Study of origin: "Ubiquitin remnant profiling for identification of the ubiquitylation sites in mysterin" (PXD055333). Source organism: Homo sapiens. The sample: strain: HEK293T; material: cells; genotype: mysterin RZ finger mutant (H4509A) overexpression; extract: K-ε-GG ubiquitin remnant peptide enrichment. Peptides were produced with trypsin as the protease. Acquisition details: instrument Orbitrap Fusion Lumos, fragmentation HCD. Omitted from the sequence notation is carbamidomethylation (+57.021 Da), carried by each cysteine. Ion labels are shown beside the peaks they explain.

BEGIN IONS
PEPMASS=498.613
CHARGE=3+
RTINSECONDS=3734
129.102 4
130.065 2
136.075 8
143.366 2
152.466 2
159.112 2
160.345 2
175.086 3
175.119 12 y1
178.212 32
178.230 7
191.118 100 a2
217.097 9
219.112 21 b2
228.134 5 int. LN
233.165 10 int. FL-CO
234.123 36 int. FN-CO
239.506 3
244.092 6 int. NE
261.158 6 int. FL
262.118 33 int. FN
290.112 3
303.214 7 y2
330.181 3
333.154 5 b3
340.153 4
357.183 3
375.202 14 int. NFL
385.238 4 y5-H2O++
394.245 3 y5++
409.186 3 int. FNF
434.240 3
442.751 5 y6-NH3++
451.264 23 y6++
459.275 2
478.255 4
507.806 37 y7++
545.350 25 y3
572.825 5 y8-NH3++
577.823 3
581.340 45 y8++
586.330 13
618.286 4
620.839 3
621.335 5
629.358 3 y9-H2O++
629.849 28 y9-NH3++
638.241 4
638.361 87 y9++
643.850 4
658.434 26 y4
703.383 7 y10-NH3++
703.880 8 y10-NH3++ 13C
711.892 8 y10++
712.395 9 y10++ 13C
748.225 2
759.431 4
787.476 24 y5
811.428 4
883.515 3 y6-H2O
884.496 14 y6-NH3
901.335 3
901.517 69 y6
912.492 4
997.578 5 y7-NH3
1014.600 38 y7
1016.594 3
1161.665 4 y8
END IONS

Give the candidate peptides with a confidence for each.
AFNFLNEIK[GG]KR - fairly high, 95%

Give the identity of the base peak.
Ion a2 is the peak at m/z 191.118: the first 2 residues (AF), charge 1+, minus CO.

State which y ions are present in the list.
y1, y2, y3, y4, y5, y6, y7, y8, y9 and y10.